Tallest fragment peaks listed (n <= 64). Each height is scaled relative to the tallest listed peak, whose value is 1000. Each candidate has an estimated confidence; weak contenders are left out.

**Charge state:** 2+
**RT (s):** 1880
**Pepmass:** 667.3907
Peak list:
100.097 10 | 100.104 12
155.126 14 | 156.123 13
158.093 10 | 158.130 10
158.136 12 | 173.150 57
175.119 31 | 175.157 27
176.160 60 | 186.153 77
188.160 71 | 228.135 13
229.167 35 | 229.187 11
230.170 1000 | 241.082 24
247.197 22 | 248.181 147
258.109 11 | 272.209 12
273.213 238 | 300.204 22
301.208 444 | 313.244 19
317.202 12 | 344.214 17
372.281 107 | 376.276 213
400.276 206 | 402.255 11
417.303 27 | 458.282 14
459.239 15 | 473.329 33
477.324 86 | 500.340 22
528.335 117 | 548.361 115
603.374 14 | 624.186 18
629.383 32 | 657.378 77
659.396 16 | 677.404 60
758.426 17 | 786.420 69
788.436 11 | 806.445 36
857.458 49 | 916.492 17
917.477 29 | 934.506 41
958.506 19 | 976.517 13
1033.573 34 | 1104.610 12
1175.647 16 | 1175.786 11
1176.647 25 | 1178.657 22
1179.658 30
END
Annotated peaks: 376.276 = y1 +K[TMT6plex], 477.324 = y2 +T, 548.361 = y3 +A, 677.404 = y4 +E, 806.445 = y5 +E, 934.506 = y6 +Q, 1033.573 = y7 +V, 301.208 = b1 +[TMT6plex]-A, 400.276 = b2 +V, 528.335 = b3 +Q, 657.378 = b4 +E, 786.420 = b5 +E, 857.458 = b6 +A, 958.506 = b7 +T, 659.396 = y4-H2O, 788.436 = y5-H2O, 916.492 = y6-H2O, 917.477 = y6-NH3, 459.239 = y6-NH3 2+, 273.213 = a1, 372.281 = a2, 500.340 = a3, 629.383 = a4, 758.426 = a5, 228.135 = int. VQ, 258.109 = int. QE, 230.170 = intact tag
First choice: [TMT6plex]-AVQEEATK[TMT6plex] [0.99]
PTMs: a TMT 6/10/11-plex tag on the N-terminus and a TMT 6/10/11-plex tag on K8; Monoisotopic mass: 1332.7655 Da; Mass error: +1.0 ppm; Matched intensity: 76%; Backbone bonds with an ion: 7 of 7; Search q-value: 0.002

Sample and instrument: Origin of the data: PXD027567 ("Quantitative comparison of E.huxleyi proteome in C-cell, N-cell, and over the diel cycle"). Sampled organism(s): Emiliania huxleyi. Quantitative TMT proteomics of whole-cell Emiliania huxleyi proteome over a 24 hour light/dark cycle, and comparing calcifying C-cells with non-calcifying N-cells. The design samples time points across the diel cycle. Protease used: trypsin. Spectra were acquired by HCD fragmentation; the instrument was Q Exactive HF.